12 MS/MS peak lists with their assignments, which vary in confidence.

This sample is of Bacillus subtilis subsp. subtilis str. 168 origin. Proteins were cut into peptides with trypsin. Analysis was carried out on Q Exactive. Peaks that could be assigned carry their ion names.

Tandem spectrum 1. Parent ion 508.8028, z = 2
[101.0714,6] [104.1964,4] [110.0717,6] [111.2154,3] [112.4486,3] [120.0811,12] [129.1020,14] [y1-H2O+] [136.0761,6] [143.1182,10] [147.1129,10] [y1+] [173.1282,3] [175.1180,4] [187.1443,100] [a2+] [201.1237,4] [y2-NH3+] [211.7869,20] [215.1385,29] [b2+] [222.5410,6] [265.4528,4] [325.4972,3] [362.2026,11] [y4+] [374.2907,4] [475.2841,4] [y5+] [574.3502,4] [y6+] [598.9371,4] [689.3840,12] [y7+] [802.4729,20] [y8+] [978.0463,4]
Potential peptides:
1. TLLDVISGAK, probability 0.99
Error: -0.3 ppm

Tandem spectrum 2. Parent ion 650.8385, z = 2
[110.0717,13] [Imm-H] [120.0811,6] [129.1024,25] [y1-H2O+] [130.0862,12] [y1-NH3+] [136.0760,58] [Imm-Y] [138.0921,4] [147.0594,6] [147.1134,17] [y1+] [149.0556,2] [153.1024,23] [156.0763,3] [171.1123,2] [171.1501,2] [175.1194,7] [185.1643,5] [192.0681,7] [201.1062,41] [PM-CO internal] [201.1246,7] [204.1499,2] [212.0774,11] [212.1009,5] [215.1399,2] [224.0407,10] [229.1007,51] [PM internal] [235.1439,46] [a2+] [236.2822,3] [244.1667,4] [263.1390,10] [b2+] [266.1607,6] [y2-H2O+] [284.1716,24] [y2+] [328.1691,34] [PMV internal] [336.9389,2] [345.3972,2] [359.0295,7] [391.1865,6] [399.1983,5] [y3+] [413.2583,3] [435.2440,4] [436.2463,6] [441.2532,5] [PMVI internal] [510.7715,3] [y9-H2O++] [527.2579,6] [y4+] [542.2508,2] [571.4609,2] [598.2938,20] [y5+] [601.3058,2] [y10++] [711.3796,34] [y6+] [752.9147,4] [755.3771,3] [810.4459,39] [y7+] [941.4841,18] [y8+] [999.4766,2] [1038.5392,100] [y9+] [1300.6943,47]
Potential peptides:
1. VYPMVIAQDHK, probability 0.99
Error: -1.6 ppm

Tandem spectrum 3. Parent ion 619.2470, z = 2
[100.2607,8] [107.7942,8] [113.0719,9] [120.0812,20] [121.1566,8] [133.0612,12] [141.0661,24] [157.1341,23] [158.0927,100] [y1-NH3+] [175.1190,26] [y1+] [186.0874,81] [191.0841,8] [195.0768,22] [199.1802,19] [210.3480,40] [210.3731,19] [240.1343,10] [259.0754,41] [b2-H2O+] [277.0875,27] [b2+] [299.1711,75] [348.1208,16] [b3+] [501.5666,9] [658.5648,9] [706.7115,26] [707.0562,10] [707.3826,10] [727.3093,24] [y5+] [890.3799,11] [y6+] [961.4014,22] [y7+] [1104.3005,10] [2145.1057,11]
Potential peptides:
1. [+42.0106]-SM[+15.9949]AYEEYMR, probability 0.99
Error: +0.3 ppm

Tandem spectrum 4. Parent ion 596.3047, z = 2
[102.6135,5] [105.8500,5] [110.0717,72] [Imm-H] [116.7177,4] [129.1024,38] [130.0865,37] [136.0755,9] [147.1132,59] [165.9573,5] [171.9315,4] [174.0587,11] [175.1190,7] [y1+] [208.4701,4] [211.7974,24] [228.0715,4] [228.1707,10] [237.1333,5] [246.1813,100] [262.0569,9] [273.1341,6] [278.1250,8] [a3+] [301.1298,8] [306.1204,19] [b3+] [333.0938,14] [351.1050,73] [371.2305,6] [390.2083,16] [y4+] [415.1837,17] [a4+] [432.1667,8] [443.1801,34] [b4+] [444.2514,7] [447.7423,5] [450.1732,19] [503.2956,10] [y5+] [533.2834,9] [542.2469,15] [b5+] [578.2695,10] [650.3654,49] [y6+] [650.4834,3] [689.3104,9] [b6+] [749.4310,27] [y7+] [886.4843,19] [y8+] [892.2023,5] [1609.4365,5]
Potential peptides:
1. [-17.0265]-QGHHVFIASGR, probability 0.99
Error: +0.3 ppm

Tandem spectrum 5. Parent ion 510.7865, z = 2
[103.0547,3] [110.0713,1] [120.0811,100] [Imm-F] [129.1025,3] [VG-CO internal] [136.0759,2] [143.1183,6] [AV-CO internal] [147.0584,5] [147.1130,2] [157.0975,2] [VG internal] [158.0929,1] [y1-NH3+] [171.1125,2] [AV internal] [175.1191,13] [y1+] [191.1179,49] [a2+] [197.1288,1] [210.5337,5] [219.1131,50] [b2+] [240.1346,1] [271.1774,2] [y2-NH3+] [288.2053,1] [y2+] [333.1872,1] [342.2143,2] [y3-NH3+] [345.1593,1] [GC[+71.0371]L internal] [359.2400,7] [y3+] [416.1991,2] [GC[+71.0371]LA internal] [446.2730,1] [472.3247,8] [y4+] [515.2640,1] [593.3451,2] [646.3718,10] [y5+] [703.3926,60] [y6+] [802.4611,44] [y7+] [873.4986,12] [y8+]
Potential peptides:
1. FAVGC[+71.0371]LAIR, probability 0.90

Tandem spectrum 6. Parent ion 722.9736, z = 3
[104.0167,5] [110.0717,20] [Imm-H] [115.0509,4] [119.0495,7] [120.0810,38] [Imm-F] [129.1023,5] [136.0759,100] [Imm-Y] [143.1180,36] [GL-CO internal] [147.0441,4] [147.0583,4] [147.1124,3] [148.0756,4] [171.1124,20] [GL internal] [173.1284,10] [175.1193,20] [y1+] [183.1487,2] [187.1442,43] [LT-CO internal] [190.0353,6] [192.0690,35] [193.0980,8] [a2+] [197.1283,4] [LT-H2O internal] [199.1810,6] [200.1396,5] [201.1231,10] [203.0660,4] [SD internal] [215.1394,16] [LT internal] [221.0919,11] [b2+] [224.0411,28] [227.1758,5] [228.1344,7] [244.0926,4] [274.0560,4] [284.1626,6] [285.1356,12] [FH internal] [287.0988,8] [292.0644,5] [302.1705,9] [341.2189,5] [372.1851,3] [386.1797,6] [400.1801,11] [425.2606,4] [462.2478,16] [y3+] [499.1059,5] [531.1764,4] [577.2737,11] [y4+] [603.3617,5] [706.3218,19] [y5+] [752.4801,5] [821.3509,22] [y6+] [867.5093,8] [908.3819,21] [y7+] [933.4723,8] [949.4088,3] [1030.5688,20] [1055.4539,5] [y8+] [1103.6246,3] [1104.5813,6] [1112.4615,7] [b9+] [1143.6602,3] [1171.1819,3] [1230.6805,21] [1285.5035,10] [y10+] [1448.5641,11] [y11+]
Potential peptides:
1. YGLTFHYDDFSDEDC[+71.0371]LR, probability 0.90

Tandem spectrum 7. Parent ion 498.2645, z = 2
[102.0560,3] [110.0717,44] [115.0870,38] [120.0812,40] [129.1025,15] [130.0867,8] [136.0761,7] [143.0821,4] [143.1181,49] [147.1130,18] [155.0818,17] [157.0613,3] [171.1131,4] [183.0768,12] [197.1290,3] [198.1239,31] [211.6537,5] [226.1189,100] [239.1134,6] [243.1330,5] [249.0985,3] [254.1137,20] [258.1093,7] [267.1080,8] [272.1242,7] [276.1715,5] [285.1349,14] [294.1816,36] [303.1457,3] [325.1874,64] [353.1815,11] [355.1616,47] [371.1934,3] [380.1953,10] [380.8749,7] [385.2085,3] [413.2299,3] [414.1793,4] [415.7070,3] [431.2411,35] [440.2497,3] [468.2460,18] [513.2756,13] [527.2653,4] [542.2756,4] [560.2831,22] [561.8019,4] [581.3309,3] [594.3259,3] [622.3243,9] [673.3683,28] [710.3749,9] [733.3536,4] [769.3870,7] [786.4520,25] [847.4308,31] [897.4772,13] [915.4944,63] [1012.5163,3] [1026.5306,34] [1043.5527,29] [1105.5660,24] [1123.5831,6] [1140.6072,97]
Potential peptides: not identified

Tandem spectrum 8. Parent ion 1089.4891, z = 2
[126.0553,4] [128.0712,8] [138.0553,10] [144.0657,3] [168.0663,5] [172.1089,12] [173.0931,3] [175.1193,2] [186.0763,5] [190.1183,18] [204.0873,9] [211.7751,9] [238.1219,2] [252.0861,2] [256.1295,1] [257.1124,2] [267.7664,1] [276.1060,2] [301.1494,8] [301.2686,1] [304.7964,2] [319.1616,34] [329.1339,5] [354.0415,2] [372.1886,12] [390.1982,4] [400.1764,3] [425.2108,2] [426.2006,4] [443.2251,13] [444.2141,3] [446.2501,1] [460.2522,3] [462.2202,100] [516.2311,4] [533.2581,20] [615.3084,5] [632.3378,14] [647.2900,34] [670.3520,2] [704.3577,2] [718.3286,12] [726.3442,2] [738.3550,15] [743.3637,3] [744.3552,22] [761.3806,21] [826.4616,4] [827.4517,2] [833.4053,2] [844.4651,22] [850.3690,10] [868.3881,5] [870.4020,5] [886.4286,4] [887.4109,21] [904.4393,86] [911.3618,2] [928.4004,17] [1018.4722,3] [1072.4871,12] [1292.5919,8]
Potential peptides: unassigned

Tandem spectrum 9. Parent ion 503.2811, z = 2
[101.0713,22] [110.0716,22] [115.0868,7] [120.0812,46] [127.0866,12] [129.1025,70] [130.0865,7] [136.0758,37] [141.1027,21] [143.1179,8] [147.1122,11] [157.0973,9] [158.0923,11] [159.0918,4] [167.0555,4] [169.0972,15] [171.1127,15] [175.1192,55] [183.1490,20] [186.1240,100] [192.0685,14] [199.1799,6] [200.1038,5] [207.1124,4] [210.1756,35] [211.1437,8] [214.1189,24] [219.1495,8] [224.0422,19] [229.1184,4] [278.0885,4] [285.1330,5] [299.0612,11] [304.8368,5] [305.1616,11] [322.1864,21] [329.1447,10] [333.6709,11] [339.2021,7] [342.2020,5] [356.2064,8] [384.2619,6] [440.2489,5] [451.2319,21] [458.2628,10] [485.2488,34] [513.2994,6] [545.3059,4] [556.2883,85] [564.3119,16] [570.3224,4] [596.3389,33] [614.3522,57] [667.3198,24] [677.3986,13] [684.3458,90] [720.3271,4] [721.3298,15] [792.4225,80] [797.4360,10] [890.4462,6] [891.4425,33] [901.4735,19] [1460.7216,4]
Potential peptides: unassigned

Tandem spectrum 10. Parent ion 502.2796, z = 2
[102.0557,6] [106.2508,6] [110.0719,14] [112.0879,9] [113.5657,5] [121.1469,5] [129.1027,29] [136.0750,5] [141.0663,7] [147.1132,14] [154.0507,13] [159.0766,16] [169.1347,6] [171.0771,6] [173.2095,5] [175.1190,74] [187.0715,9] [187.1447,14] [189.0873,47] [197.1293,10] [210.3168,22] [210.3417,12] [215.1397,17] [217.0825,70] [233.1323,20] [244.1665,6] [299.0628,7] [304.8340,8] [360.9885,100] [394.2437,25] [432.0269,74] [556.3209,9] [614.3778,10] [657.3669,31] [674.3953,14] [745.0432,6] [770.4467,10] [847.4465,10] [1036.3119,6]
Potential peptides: no reliable match

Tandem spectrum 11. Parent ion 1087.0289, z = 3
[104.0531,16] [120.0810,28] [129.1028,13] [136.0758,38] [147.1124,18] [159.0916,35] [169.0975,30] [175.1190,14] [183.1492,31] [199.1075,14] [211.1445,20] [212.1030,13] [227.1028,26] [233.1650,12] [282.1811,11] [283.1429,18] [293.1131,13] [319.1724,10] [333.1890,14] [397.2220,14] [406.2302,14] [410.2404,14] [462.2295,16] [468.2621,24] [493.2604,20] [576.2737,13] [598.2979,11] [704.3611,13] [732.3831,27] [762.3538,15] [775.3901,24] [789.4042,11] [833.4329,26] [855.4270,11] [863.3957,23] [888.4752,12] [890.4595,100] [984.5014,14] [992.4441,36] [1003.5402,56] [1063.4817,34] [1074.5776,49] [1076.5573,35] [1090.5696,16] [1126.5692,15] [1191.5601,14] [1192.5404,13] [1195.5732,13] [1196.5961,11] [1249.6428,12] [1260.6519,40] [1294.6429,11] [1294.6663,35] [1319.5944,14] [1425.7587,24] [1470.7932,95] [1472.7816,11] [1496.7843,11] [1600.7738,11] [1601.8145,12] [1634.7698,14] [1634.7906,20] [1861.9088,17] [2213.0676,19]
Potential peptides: unknown

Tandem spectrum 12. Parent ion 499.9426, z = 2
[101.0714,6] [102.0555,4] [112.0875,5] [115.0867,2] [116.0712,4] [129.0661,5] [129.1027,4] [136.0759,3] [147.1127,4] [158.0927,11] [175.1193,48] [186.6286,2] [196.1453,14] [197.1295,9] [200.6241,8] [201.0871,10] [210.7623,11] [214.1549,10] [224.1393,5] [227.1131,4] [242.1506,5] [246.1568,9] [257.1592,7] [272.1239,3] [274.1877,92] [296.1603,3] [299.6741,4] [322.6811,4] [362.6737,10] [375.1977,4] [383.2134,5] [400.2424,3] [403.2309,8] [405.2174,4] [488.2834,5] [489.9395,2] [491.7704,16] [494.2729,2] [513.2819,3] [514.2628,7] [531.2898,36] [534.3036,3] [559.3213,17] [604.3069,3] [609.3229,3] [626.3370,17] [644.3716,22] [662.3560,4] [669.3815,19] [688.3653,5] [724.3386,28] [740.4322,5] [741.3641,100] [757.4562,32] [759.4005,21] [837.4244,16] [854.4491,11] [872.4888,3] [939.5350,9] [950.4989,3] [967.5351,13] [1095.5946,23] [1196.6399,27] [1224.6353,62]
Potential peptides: no peptide assigned